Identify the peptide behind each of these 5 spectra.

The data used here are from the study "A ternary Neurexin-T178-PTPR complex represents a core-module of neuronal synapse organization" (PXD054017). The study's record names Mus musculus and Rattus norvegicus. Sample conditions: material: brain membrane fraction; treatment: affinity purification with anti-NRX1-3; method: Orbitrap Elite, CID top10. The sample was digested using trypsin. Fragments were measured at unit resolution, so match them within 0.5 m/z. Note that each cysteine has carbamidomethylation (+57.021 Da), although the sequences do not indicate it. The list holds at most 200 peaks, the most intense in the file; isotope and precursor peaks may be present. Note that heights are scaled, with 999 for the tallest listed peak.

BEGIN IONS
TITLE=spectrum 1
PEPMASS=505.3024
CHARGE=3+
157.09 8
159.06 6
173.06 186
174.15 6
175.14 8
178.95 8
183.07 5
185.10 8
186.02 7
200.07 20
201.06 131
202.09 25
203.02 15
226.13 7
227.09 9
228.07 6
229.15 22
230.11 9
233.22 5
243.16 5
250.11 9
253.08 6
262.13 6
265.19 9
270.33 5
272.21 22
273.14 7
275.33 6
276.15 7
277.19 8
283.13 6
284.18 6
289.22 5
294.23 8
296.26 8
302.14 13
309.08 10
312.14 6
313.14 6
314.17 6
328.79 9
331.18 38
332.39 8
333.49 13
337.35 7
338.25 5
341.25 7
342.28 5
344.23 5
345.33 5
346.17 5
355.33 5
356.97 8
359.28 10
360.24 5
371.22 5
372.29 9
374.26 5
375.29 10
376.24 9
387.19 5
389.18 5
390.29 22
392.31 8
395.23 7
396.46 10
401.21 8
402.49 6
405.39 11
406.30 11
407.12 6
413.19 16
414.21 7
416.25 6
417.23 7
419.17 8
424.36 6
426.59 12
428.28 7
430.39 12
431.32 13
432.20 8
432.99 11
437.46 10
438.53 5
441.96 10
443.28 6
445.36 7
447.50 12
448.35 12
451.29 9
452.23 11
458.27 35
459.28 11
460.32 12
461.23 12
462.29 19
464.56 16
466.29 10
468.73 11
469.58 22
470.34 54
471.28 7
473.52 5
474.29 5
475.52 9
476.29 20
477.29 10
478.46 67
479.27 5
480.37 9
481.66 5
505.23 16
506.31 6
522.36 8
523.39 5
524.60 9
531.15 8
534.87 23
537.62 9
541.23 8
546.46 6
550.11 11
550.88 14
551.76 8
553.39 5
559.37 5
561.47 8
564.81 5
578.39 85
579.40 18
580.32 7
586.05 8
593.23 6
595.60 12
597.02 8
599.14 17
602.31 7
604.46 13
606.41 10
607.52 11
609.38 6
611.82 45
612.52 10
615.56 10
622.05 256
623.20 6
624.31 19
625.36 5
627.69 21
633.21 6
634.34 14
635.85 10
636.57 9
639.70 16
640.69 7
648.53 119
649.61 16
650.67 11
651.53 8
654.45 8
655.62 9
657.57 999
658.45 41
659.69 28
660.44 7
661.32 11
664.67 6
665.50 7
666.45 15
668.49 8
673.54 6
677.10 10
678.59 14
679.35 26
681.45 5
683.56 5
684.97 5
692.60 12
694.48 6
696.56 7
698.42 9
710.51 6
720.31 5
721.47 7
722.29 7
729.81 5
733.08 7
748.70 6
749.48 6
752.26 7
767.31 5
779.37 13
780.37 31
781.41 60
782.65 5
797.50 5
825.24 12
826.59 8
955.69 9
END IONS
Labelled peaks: y12++ = 657.57 | b2+ +SL = 201.06 | b9++ = 478.46 | b11++ +TV = 578.39 | y12-H2O++ = 648.53 | a2+ = 173.06 | y11++ or b12++ = 622.05
Sequences that fit:
1. SLALLTVEKTVSPR (confidence 85%)
Modified residues: none; Bond coverage: 3 of 13

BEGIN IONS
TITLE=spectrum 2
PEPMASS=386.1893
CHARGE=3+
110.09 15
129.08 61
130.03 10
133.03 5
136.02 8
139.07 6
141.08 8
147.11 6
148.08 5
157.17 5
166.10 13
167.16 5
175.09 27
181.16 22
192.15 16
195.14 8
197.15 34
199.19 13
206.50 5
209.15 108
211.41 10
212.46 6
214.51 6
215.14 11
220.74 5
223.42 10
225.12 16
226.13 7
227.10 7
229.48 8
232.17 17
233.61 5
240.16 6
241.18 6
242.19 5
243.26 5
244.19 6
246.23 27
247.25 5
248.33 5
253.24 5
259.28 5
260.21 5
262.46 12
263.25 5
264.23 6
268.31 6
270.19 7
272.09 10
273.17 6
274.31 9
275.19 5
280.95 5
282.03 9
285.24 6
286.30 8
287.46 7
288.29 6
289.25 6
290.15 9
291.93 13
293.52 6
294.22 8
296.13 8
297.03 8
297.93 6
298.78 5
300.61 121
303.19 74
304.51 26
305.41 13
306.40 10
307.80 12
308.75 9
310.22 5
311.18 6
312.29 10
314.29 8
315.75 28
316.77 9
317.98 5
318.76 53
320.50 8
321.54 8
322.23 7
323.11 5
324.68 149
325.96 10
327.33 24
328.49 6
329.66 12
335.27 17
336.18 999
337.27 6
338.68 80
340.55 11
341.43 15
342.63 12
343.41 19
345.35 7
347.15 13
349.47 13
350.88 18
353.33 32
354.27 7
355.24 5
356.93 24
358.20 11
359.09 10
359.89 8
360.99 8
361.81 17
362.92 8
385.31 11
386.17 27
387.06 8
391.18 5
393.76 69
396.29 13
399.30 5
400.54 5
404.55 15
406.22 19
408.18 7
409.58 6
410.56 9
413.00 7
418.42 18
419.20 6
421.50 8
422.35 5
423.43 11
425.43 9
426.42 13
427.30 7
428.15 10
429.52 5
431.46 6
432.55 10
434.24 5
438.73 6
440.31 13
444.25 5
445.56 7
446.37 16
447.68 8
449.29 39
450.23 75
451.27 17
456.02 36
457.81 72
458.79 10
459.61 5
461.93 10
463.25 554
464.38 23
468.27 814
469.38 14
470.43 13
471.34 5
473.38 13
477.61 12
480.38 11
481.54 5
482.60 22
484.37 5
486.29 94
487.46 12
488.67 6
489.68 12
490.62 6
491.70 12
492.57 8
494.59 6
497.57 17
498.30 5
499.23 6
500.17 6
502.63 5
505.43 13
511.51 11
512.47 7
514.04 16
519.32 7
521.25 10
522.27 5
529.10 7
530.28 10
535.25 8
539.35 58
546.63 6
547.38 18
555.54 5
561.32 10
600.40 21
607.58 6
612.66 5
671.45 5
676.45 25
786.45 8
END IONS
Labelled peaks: y1+ +R = 175.09 | y2+ +Q = 303.19 | y3+ +C = 463.25 | y4+ +H = 600.40 | y4++ = 300.61 | y5++ +A = 336.18 | y6++ +D = 393.76 | y7++ +K = 457.81 | b4+ = 486.29 | b3-H2O+ = 353.33 | b4-H2O+ = 468.27 | b5-H2O+ = 539.35 | b6-H2O+ = 676.45 | b6-H2O++ = 338.68 | b3-H2O+ 13C = 354.27 | y3+ 13C = 464.38 | b4-H2O+ 13C = 469.38 | b4+ 13C = 487.46
Sequences that fit:
1. ELKDAHCQR (confidence 99%)
Modified residues: only the fixed ones; Bond coverage: 7 of 8

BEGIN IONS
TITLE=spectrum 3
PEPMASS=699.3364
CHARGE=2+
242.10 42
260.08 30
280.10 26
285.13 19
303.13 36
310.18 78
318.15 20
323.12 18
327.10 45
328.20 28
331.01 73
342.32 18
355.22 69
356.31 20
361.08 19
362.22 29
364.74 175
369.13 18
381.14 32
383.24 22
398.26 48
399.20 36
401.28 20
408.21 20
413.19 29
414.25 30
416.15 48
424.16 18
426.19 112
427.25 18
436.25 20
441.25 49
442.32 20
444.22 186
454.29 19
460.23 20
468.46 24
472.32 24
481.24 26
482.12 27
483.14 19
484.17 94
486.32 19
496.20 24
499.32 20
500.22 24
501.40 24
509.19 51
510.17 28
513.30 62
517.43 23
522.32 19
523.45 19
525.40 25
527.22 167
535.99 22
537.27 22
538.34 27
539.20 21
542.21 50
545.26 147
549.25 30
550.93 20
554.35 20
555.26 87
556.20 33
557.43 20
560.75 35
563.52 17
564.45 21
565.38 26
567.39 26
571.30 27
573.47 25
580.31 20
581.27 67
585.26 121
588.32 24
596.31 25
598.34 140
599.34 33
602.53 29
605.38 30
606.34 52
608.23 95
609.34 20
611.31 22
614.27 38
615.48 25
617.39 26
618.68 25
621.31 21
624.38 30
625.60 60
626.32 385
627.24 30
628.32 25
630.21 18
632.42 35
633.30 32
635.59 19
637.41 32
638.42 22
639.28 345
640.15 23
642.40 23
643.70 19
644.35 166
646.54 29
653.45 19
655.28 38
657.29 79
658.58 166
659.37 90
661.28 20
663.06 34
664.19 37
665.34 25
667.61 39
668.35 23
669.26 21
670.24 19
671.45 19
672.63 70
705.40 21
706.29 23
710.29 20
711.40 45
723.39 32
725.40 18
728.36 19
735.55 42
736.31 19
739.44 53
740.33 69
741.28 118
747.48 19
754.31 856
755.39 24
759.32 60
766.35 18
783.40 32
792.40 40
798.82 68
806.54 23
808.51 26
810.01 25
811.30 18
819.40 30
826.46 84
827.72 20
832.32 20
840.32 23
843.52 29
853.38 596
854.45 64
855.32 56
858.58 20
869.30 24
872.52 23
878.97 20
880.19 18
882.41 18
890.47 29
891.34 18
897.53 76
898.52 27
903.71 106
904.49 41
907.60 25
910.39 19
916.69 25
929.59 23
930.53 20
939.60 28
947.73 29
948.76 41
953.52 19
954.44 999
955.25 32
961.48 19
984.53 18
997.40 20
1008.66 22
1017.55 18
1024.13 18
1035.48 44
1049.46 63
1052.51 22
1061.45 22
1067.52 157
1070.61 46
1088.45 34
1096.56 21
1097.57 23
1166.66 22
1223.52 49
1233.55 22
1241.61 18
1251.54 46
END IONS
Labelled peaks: y2+ +YK = 310.18 | y3+ +M = 441.25 | y4+ +T = 542.21 | y5+ +P = 639.28 | y6+ +D = 754.31 | y7+ +V = 853.38 | y8+ +T = 954.44 | y9+ +L = 1067.52 | b3+ +GSD = 260.08 | b4+ +A = 331.01 | b5+ +L = 444.22 | b6+ +T = 545.26 | b7+ +V = 644.35 | b8+ +D = 759.32 | b11+ +PTM = 1088.45 | b12+ +Y = 1251.54 | y5-H2O+ = 621.31 | b3-H2O+ = 242.10 | b5-H2O+ = 426.19 | b6-H2O+ = 527.22 | b7-H2O+ = 626.32 | b8-H2O+ = 741.28 | b12-H2O+ = 1233.55 | a4+ = 303.13 | a5+ = 416.15 | b5-H2O+ 13C = 427.25 | y3+ 13C = 442.32 | b7-H2O+ 13C = 627.24 | y5+ 13C = 640.15 | y6+ 13C = 755.39 | y7+ 13C = 854.45 | y8+ 13C = 955.25
Sequences that fit:
1. GSDALTVDPTMYK (confidence 99%)
Modified residues: none; Bond coverage: 10 of 12

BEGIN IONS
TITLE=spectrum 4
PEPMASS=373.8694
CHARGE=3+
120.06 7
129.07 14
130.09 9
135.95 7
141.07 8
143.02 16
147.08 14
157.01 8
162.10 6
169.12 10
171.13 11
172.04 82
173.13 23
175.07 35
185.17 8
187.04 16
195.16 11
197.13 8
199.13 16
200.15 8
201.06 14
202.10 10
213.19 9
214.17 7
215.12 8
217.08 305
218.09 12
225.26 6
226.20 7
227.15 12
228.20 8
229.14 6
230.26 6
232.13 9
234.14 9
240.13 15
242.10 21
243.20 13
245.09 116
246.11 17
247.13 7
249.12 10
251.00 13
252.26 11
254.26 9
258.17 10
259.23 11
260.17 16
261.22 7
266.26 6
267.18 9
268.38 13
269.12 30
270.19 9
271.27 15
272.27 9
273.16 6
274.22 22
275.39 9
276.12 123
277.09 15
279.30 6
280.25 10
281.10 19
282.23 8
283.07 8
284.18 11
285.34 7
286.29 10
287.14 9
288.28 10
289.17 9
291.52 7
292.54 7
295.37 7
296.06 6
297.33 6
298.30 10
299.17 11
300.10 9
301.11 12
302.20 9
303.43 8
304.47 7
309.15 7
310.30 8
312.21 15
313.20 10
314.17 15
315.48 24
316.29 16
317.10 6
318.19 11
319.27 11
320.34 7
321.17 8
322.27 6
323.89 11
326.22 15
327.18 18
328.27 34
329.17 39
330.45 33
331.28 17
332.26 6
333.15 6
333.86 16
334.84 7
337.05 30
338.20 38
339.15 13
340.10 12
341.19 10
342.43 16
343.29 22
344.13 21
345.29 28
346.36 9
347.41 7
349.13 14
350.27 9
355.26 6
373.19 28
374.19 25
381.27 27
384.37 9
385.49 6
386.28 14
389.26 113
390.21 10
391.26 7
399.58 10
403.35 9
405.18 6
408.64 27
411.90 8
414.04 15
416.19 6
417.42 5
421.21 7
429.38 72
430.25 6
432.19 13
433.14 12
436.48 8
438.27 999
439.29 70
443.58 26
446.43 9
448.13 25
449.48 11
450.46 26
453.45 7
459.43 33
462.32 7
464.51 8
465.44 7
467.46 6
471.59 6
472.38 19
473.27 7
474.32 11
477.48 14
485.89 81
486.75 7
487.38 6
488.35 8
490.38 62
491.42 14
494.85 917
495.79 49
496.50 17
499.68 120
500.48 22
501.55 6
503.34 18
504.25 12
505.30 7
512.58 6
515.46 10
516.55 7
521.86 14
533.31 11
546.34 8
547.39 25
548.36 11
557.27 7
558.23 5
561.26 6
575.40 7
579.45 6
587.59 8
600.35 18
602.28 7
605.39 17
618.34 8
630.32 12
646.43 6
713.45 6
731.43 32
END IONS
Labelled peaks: y1+ +R = 175.07 | y2+ +T = 276.12 | y3+ +I = 389.26 | y4+ +T = 490.38 | y6++ +RD = 381.27 | y7++ +N = 438.27 | y8++ +L = 494.85 | b2+ +ML = 245.09 | b6+ = 731.43 | y8-H2O++ = 485.89 | a2+ = 217.08 | y3+ 13C = 390.21 | y4+ 13C = 491.42
Sequences that fit:
1. MLNRDTITR (confidence 99%)
Modified residues: none; Bond coverage: 7 of 8

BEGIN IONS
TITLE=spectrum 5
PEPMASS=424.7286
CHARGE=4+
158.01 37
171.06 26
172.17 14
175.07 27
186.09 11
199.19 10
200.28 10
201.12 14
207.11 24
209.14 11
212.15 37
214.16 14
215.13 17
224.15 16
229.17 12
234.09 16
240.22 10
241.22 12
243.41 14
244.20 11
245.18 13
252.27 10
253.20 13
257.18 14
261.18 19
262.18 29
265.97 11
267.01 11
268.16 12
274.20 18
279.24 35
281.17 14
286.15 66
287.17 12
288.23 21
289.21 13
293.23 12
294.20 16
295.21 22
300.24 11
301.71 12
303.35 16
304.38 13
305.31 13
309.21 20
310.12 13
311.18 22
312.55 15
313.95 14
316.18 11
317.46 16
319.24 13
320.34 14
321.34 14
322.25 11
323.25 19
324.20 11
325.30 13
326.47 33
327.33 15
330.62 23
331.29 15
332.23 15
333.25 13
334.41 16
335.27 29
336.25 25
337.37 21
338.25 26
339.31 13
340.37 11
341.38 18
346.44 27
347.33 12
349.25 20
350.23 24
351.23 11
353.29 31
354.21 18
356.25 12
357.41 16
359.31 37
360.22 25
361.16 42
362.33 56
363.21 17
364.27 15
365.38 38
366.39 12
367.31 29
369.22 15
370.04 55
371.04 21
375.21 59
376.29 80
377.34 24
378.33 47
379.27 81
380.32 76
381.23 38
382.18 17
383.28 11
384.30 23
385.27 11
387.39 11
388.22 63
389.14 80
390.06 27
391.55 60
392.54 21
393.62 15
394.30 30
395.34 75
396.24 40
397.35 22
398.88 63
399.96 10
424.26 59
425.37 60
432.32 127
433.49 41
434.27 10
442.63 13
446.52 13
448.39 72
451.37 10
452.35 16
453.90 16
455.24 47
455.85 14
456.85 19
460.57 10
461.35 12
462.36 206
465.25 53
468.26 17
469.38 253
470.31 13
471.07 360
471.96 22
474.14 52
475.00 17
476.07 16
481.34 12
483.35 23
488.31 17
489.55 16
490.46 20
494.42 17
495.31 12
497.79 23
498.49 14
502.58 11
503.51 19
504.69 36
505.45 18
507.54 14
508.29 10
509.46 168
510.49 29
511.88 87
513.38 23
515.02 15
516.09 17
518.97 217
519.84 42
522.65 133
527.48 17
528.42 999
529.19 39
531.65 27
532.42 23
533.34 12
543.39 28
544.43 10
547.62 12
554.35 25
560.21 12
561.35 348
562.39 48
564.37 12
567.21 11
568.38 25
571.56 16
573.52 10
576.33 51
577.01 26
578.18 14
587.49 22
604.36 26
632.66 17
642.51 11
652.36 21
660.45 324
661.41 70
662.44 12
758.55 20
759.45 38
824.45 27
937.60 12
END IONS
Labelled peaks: y1+ +R = 175.07 | y3+ +TV = 375.21 | y4+ +G = 432.32 | y5+ +E = 561.35 | y6+ +V = 660.45 | y7+ +V = 759.45 | y10++ +PNH = 554.35 | y12+++ +FR = 471.07 | y13+++ +D = 509.46 | y14+++ +G = 528.42 | b2+ +IG = 171.06 | b3+ +D = 286.15 | b8++ = 469.38 | b9++ +V = 518.97 | b10+++ +V = 379.27 | y14-H2O+++ or y14-NH3+++ = 522.65 | y4+ 13C = 433.49 | y5+ 13C = 562.39
Sequences that fit:
1. IGDFRPNHVVEGTVR (confidence 99%)
Modified residues: none; Bond coverage: 10 of 14